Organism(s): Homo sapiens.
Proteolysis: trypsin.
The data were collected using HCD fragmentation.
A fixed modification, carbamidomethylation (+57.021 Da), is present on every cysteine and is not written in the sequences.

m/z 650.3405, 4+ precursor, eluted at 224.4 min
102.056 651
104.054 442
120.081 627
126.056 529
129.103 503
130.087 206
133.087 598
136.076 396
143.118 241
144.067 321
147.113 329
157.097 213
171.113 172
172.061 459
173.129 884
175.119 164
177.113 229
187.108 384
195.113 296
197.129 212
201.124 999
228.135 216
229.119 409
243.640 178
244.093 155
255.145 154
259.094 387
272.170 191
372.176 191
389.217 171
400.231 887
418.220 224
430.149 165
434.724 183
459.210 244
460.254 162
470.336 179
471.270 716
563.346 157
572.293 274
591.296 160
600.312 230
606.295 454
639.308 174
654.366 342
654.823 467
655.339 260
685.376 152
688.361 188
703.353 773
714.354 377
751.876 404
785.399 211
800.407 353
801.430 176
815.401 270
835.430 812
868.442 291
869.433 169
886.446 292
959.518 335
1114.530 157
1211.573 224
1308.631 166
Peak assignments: y1 +R 175.119, y2 +P 272.170, y4 +GA 400.231, y5 +A 471.270, y6 +E 600.312, y7 +N 714.354, y8 +T 815.401, y11 +PAM 1114.530, y12 +P 1211.573, y12^2 606.295, y13 +P 1308.631, y13^2 654.823, y14^2 +P 703.353, y15^2 +P 751.876, y16^2 +P 800.407, b2 +SL 201.124, b4 +EE 459.210, b5 +I 572.293, b6 +L 685.376, b8 +NS 886.446, y2-NH3 255.145, b8-H2O 868.442, b8-NH3 869.433, a2 173.129, internal-PP 195.113, internal-LN 228.135, internal-NE 244.093, internal-EE 259.094, internal-LEE 372.176, internal-PPPP 389.217, internal-PPPPA 460.254, internal-PPPPAM 591.296, immonium E 102.056, immonium M 104.054
Assignment: SLEEILNSIPPPPPPAMTNEAGAPR (99%)
Mods: none; Elemental formula: C114H184N30O37S; Monoisotopic mass: 2597.3159 Da; Precursor error: +6.5 ppm; Bond coverage: 18 of 24; Protein match: Structural maintenance of chromosomes protein 4 (SMC4, Q9NTJ3); Protein's organism: Homo sapiens; Measured neutral mass: 2597.333 Da; Residues whose order the peaks leave open: S1-L2, N7-S8, P15-M17, G22-A23